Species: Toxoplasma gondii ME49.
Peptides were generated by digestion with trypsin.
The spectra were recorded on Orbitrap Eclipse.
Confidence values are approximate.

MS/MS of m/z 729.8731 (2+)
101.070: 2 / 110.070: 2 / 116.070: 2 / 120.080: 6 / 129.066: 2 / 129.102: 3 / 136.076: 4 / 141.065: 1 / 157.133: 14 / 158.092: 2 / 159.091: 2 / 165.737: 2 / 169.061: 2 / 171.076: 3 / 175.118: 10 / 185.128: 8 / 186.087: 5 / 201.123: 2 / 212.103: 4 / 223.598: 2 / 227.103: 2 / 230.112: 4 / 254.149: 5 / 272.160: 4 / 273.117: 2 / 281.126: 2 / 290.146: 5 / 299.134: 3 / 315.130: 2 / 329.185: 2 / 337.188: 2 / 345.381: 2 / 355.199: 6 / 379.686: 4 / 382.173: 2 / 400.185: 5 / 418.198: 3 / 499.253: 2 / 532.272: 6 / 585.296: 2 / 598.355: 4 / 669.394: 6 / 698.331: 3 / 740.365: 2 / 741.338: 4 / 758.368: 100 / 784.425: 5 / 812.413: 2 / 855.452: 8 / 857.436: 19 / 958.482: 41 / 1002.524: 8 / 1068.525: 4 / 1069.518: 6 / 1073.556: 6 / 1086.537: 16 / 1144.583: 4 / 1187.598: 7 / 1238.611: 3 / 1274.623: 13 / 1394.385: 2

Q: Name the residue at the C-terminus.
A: R, arginine.

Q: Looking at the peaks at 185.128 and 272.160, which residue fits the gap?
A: The separation is 87.032, consistent with serine (S) at residue mass 87.032.

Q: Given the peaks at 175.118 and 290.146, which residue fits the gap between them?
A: The spacing comes out at 115.028. That corresponds to aspartate (D), residue mass 115.027.

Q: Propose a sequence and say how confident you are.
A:
1) ALSTQTVPELEDR	0.99

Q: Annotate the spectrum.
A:
  175.118 y1
  290.146 y2
  532.272 y4
  758.368 y6
  379.686 y6^2+
  857.436 y7
  958.482 y8
  1086.537 y9
  1187.598 y10
  1274.623 y11
  185.128 b2
  272.160 b3
  158.092 y1-NH3
  273.117 y2-NH3
  740.365 y6-H2O
  741.338 y6-NH3
  1068.525 y9-H2O
  1069.518 y9-NH3
  254.149 b3-H2O
  355.199 b4-H2O
  157.133 a2
  201.123 internal LS
  212.103 internal TQ-H2O
  227.103 internal PE
  230.112 internal TQ
  101.070 immonium Q

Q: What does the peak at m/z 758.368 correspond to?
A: That's y6 at m/z 758.368, in other words the last 6 residues (PELEDR), charge 1+.

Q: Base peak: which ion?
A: m/z 758.368 is due to y6, that is, the last 6 residues (PELEDR), charge 1+.

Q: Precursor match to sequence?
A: m/z calculated: 729.8754. Resulting error: -3.1 ppm.

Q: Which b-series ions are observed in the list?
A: b2 and b3.